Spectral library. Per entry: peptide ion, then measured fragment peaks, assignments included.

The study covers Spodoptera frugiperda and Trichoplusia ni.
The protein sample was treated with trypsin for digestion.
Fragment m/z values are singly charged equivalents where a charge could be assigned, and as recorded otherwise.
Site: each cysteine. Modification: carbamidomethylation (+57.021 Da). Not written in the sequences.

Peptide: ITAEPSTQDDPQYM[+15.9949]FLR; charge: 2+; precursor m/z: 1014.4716
129.102 = 2
129.654 = 1
157.097 = 3 = internal PS-CO
173.092 = 9 = internal TA
175.119 = 8 = y1
185.092 = 7 = internal PS
187.145 = 10 = a2
197.129 = 27 = b2-H2O
200.103 = 7
201.087 = 9 = internal AE
215.139 = 13 = b2
268.131 = 7
268.166 = 31 = b3-H2O
277.155 = 4
286.176 = 3 = b3
291.593 = 2
302.135 = 9 = internal TAE
335.458 = 3
363.167 = 11
364.170 = 27
387.227 = 7 = a4
397.200 = 2
414.202 = 9
415.220 = 9 = b4
423.225 = 22
435.274 = 6 = y3
476.252 = 17
478.258 = 13
529.226 = 10 = internal PSTQD
537.310 = 11
566.602 = 2
582.308 = 7 = y4
644.248 = 18 = internal PSTQDD
775.379 = 3
775.873 = 4
815.468 = 4
906.486 = 100 = y7-CH4SO
908.506 = 4
970.486 = 87 = y7
974.354 = 2
1021.503 = 10 = y8-CH4SO
1085.499 = 13 = y8
1086.515 = 8
1136.549 = 11
1200.533 = 24 = y9
1264.592 = 7 = y10-CH4SO
1265.618 = 2
1328.599 = 13 = y10
1365.643 = 3 = y11-CH4SO
1429.640 = 12 = y11
1452.679 = 10 = y12-CH4SO
1516.690 = 8 = y12
1549.731 = 74 = y13-CH4SO
1551.749 = 11
1613.725 = 86 = y13
1682.702 = 2
P(correct): 99%

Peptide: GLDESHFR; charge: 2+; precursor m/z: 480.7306
120.081 = 2 = imm(F)
130.086 = 1
143.118 = 77 = a2
171.113 = 22 = b2
175.119 = 10 = y1
209.104 = 2
217.082 = 2 = internal ES
244.166 = 7
245.077 = 3 = internal DE
273.641 = 3 = y4++
286.140 = 10 = b3
322.188 = 12 = y2
329.159 = 8 = y5-H2O++
452.221 = 3 = y7++
459.247 = 12 = y3
471.724 = 3 = prec-H2O++
546.279 = 29 = y4
547.294 = 8
628.268 = 2
657.309 = 3 = y5-H2O
675.320 = 22 = y5
676.336 = 8
772.343 = 7 = y6-H2O
773.332 = 3
790.346 = 100 = y6
926.444 = 3
960.451 = 20 = prec
P(correct): 99%

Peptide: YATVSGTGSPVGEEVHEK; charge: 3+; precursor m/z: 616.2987
136.076 = 35 = imm(Y)
145.061 = 4 = internal SG
147.113 = 4 = y1
159.076 = 2 = internal GT
169.133 = 9 = internal PV-CO
173.092 = 3 = internal AT
173.129 = 18 = internal TV-CO
175.118 = 3
178.237 = 10
191.488 = 2
197.128 = 3 = internal PV
201.123 = 5 = internal TV
207.113 = 27 = y3++
235.108 = 21 = b2
290.021 = 2
298.021 = 2
318.145 = 15 = b3-H2O
336.156 = 11 = b3
354.143 = 3
372.152 = 3
390.157 = 3
413.216 = 12 = y3
698.336 = 3 = y14-NH3++
706.845 = 5 = y14++
707.336 = 4
748.369 = 3
758.844 = 4
778.375 = 3
797.881 = 4 = y16-H2O++
806.369 = 9 = b9-H2O
807.387 = 5
827.388 = 68 = y7
842.869 = 3
926.459 = 14 = y8
984.268 = 3
1023.509 = 100 = y9
1110.548 = 4 = y10
1111.512 = 4
1167.573 = 17 = y11
1412.654 = 5 = y14
1445.645 = 9
1573.699 = 34
P(correct): 99%